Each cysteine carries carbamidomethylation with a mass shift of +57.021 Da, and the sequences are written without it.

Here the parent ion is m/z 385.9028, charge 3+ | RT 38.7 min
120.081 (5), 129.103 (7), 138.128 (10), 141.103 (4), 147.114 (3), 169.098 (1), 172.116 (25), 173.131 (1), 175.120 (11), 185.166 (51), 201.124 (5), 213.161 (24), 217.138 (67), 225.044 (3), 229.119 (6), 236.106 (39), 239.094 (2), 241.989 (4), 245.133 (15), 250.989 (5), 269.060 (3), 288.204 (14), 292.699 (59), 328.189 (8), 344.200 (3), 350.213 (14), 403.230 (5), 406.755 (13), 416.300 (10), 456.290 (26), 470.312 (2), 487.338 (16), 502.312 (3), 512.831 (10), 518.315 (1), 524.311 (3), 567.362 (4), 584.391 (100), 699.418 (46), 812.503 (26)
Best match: MLVIDPAKRI, 99%
Mods: none
Chemical formula: C52H94N14O13S
Monoisotopic mass: 1154.6846 Da
Protein: Mitogen-activated protein kinase 10 (MAPK10, P53779)
Position in protein: 339-348
Protein's organism: Homo sapiens
Order not shown by the fragments: R9-I10
Labelled peaks: {"141.103": "internal-PA-CO", "169.098": "internal-PA", "185.166": "internal-LV-CO", "201.124": "internal-ID-CO", "213.161": "internal-LV", "217.138": "a2", "229.119": "internal-ID", "245.133": "b2", "288.204": "y2", "292.699": "y5^2", "328.189": "internal-VID", "344.200": "b3", "350.213": "y6^2", "406.755": "y7^2", "416.300": "y3", "456.290": "y8^2", "470.312": "y4-NH3", "487.338": "y4", "512.831": "y9^2", "567.362": "y5-NH3", "584.391": "y5", "699.418": "y6", "812.503": "y7"}

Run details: This one is from Homo sapiens. Fragmentation technique: HCD.